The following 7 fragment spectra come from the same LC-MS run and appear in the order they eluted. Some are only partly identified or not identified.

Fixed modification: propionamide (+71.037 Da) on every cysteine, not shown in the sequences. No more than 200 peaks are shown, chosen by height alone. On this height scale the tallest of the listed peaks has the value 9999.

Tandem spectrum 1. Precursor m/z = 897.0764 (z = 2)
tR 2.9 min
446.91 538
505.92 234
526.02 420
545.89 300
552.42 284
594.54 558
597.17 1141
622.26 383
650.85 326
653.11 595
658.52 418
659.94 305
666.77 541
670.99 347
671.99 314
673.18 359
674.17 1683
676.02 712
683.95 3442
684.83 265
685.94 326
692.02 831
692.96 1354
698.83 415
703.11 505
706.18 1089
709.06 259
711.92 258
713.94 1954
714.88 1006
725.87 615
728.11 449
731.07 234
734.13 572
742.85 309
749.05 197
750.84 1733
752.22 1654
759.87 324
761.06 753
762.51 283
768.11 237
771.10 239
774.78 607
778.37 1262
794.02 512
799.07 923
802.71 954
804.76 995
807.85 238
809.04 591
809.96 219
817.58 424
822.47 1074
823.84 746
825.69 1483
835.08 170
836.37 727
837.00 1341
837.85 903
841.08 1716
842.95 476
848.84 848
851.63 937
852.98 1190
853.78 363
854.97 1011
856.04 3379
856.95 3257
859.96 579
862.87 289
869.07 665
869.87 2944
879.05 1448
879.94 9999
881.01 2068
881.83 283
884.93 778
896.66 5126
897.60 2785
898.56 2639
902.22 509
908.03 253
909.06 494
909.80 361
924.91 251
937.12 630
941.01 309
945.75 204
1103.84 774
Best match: no peptide assigned
Neutral mass: 1792.138 Da

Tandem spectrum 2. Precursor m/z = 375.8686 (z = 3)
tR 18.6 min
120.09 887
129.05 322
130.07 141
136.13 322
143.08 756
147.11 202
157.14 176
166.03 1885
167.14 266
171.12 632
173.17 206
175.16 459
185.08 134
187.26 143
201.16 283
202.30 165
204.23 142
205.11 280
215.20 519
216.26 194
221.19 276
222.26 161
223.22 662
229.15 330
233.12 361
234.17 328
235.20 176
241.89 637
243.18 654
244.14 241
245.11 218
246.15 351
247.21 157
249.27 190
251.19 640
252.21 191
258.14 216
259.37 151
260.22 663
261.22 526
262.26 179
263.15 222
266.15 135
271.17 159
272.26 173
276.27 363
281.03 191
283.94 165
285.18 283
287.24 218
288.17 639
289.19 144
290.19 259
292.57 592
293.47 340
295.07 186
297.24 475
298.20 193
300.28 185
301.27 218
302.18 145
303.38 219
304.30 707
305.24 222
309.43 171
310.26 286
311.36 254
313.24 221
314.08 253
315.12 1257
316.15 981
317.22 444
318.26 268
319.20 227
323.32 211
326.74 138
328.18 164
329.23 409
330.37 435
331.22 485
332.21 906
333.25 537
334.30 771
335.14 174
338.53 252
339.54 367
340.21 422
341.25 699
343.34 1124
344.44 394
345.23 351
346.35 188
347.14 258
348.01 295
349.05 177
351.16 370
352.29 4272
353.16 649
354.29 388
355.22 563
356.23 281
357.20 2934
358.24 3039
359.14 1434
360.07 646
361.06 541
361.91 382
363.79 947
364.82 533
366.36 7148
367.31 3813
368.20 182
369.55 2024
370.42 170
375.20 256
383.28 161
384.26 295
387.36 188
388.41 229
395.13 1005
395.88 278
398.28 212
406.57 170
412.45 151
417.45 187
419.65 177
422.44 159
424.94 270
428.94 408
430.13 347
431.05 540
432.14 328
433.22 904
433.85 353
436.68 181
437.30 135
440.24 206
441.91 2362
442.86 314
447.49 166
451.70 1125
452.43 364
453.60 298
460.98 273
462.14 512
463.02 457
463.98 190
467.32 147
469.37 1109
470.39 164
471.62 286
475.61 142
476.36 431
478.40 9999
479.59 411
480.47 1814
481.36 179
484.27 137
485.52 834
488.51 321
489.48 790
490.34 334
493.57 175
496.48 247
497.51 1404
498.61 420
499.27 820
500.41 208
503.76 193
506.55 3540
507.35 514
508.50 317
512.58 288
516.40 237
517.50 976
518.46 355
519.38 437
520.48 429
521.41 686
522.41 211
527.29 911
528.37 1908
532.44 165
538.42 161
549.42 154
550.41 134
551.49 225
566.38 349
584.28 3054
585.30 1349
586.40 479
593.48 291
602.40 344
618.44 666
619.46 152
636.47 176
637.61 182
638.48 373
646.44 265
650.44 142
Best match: no confident match
Neutral mass: 1124.584 Da

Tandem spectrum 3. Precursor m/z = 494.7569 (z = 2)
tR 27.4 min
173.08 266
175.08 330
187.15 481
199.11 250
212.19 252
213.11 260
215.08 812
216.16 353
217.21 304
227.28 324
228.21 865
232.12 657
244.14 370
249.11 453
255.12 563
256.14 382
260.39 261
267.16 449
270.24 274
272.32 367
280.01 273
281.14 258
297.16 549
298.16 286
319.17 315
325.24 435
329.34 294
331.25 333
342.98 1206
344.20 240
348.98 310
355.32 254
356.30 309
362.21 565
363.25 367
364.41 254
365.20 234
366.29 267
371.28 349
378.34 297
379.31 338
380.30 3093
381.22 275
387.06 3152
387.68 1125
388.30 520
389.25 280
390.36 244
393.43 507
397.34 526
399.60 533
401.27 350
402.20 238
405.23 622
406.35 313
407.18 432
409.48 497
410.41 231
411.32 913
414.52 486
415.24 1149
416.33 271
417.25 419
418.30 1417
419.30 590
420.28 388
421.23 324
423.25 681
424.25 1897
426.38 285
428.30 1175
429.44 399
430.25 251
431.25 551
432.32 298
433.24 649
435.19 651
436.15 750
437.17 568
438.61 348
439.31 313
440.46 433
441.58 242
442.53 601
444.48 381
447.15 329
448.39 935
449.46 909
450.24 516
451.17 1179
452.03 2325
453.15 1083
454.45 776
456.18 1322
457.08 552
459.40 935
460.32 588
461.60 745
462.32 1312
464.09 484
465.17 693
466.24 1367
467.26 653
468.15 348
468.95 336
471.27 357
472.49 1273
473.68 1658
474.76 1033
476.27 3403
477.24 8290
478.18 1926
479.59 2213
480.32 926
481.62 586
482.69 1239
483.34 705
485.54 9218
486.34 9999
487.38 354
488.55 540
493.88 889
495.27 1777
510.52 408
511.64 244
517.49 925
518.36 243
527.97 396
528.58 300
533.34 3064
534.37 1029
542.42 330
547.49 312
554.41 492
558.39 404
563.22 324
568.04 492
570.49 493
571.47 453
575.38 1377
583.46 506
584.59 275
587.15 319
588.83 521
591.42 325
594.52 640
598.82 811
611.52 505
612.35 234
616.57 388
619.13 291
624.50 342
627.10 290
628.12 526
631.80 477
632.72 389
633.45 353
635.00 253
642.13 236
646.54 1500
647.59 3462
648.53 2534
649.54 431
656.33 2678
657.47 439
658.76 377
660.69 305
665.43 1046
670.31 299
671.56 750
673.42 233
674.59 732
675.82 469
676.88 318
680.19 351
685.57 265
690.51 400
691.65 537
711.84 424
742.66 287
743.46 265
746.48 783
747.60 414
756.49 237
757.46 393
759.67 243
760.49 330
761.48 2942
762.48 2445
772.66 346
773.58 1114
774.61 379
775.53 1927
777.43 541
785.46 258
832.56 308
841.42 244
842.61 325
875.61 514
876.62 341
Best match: LNDLDSVGR
ID confidence: medium
Other candidates: nothing close
Neutral mass: 987.499 Da
Assignments: 228.21: b2 | 325.24: b3-H2O | 331.25: y3 | 418.30: y4 | 428.30: a4 | 456.18: b4 | 457.08: b4 13C | 485.54: parent-H2O++ | 533.34: y5 | 534.37: y5 13C | 646.54: y6 | 757.46: b7 | 761.48: y7

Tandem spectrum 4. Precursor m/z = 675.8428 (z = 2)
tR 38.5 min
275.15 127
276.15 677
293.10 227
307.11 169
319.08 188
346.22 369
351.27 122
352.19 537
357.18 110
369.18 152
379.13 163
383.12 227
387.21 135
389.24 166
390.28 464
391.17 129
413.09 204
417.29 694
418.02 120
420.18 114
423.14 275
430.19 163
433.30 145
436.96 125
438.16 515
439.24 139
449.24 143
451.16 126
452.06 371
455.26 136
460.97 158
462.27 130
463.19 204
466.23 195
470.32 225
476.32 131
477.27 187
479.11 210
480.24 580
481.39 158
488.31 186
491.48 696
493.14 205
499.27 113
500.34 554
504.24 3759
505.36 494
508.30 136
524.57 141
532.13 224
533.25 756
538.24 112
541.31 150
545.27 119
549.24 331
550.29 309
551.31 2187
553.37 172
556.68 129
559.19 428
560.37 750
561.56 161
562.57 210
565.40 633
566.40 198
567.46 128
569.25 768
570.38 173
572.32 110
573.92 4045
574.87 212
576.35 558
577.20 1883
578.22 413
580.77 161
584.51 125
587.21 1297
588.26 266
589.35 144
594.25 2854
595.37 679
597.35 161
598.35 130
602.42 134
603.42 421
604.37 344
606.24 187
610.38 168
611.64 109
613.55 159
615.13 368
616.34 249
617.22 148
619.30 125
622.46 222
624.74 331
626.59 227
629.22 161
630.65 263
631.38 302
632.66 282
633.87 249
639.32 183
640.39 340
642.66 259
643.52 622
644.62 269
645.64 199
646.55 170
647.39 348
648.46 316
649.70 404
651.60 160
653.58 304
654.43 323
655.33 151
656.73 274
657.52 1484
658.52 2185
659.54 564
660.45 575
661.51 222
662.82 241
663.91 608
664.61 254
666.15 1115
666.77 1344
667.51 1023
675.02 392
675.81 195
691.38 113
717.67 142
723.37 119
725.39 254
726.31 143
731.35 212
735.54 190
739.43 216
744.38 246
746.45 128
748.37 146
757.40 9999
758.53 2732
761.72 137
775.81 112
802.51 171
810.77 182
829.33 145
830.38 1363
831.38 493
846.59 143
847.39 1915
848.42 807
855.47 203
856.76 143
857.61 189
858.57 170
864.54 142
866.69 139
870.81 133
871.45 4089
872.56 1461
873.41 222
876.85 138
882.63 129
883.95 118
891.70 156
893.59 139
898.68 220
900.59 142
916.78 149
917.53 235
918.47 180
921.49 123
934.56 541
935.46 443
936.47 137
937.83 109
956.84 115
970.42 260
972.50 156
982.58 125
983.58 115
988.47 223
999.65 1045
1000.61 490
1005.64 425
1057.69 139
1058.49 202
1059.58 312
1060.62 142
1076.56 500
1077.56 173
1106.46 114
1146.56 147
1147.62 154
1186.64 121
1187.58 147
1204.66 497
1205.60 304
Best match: no confident match
Neutral mass: 1349.671 Da

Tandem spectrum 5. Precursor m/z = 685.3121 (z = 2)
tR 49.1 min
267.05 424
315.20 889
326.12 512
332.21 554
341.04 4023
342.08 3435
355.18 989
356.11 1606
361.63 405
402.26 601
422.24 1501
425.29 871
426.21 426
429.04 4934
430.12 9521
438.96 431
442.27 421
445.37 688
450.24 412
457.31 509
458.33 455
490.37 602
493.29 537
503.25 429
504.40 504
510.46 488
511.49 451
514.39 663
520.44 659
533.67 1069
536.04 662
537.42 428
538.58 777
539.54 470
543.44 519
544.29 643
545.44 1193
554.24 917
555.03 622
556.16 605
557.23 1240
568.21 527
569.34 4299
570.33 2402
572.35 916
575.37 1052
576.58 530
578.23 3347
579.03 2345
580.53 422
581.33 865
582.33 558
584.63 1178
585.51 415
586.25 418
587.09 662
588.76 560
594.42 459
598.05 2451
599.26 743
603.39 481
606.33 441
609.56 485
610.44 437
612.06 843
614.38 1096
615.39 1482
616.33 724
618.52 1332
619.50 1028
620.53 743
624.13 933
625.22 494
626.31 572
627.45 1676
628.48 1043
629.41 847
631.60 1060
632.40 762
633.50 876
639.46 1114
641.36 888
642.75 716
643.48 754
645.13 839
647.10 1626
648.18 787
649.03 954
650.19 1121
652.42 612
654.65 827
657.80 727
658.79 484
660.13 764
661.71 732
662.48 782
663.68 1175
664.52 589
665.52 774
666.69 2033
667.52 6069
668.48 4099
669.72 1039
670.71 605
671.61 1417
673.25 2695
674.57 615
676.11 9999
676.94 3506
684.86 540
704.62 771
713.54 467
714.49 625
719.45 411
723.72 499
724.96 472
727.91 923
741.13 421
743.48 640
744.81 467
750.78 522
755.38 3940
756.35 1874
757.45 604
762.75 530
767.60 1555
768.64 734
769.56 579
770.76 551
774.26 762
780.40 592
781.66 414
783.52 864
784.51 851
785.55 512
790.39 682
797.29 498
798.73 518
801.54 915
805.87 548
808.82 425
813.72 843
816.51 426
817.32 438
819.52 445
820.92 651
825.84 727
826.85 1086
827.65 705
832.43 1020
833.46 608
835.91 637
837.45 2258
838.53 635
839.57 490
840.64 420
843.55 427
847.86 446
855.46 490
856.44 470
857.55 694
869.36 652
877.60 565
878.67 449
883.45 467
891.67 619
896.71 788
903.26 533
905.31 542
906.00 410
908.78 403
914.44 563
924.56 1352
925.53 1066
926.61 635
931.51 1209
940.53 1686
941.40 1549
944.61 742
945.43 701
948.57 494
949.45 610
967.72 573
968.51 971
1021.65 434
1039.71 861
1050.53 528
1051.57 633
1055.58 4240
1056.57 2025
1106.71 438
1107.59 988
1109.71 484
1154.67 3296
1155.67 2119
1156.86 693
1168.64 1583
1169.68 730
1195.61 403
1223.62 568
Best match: NSIDNAWFCTK
ID confidence: fairly high
Other candidates: nothing close
Elemental formula: C60H88N16O19S; Monoisotopic mass: 1368.6132 Da; Neutral mass: 1368.610 Da
Assignments: 315.20: b3 | 402.26: a4 | 422.24: y3 | 430.12: b4 | 544.29: b5 | 569.34: y4 | 615.39: b6 | 616.33: b6 13C | 676.11: parent-H2O++ | 755.38: y5 | 756.35: y5 13C | 801.54: b7 | 940.53: y7 | 948.57: b8 | 1055.58: y8 | 1056.57: y8 13C | 1168.64: y9 | 1169.68: y9 13C | 1223.62: b10

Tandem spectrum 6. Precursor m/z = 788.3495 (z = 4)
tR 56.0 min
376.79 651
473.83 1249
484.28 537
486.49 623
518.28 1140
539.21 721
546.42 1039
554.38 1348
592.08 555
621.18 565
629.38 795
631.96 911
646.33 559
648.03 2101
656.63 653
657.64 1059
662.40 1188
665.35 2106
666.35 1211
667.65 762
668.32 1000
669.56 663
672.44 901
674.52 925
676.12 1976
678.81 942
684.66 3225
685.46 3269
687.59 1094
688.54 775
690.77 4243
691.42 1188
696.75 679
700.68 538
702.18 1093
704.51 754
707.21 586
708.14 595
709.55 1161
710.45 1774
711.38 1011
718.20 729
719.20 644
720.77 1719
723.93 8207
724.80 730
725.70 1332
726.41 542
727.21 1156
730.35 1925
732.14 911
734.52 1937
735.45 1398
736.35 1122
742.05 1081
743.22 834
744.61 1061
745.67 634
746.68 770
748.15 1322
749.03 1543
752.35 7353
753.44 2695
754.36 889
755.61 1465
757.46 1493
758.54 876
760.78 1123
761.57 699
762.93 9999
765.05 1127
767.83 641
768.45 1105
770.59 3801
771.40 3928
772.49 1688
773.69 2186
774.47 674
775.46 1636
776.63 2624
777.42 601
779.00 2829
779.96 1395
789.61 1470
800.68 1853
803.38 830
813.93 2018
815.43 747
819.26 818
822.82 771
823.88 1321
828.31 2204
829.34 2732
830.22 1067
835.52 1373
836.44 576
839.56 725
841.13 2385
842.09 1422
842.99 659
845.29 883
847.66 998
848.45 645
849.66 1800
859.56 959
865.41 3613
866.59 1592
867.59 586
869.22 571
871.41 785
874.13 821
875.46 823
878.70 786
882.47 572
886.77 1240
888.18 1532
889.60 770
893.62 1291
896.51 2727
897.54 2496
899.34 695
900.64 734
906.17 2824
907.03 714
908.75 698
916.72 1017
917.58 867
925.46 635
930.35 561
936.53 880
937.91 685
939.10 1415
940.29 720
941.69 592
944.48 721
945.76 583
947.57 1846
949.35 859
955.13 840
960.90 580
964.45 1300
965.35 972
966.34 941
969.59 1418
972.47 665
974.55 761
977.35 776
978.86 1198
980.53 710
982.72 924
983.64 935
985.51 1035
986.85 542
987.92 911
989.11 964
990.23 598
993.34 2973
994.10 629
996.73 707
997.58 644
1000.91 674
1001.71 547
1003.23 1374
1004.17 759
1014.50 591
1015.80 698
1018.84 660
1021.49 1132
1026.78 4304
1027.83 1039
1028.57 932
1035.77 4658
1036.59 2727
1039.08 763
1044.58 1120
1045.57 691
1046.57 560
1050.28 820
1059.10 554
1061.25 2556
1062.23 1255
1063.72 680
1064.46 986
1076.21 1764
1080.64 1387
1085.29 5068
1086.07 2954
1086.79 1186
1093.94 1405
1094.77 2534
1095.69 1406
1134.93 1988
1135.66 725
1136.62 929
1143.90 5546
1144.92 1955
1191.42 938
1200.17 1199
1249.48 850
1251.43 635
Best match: unassigned
Neutral mass: 3149.369 Da

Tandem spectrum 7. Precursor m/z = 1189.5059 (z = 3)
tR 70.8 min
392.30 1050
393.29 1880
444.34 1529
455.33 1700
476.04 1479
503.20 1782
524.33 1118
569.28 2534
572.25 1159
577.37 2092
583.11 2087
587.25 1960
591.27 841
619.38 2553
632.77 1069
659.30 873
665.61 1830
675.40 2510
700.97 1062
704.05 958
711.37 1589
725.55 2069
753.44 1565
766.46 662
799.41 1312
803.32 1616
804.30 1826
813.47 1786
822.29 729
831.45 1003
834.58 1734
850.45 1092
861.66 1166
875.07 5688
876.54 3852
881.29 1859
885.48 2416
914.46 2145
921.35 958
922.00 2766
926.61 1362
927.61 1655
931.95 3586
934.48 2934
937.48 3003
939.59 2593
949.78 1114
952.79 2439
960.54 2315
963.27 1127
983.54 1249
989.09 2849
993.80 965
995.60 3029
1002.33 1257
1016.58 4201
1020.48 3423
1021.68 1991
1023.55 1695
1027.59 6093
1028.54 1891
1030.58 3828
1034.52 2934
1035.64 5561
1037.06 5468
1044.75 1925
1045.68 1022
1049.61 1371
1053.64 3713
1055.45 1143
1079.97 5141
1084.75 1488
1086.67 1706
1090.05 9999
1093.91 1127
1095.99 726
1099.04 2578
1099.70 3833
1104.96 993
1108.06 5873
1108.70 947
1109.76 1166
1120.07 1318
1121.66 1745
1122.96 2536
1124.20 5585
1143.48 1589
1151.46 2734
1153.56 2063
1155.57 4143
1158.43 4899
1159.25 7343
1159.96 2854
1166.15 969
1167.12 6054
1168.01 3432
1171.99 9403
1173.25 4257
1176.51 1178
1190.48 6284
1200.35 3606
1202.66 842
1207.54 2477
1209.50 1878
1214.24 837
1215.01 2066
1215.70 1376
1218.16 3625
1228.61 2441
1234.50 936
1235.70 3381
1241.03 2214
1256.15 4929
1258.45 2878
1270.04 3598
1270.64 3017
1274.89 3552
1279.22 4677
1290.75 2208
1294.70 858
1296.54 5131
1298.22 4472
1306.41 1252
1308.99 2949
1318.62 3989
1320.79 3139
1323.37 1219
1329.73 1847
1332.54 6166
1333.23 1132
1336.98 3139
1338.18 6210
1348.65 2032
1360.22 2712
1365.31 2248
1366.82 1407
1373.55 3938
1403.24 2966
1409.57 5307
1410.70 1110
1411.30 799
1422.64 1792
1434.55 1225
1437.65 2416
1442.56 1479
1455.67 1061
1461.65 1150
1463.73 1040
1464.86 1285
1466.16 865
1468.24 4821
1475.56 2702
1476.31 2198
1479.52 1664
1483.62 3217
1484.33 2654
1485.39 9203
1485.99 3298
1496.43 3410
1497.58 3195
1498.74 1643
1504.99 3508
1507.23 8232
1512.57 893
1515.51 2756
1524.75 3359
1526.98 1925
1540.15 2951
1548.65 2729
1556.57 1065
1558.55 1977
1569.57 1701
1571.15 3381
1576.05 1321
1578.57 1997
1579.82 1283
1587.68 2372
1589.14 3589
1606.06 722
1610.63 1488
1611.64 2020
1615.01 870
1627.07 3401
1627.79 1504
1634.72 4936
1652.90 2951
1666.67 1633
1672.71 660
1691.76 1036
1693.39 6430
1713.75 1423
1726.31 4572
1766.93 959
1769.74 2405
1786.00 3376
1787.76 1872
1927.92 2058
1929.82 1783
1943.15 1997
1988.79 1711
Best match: none found
Neutral mass: 3565.496 Da

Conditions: Sample conditions: run type: fraction series; organism: Methanosaeta and Candidatus Velamenicoccus archaeovorus (enrichment culture); material: cells; medium: methanogenic medium with limonene as carbon source; fraction: gel slice 01. The proteins underwent trypsin digestion. MS2 spectra: CID, acquired on LTQ Orbitrap Velos. MS2 resolution: low (0.5 m/z tolerance).